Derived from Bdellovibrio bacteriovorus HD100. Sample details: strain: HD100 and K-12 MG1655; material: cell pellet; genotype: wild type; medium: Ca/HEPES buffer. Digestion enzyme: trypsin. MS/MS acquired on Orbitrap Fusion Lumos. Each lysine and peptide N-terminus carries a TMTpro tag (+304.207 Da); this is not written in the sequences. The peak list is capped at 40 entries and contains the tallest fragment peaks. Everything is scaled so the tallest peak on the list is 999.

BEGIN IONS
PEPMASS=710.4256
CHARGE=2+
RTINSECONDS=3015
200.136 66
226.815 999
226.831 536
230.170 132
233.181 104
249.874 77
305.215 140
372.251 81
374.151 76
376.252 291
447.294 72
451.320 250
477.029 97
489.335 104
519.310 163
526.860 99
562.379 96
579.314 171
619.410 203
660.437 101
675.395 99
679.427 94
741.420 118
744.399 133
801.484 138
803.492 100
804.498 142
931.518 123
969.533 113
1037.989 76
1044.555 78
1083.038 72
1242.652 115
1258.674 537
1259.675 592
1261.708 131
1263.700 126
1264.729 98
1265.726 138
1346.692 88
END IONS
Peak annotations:
451.32: y(1) +K
679.43: y(3) +LD
931.52: y(5) +HD
376.25: b(1) +A
489.34: b(2) +L
741.42: b(4) +HD
969.53: b(6) +LD
305.22: intact tag
Best hit: ALHDLDK
Estimated confidence: moderate, 80%
Close rivals: n/a
Neutral mass: 1418.837 Da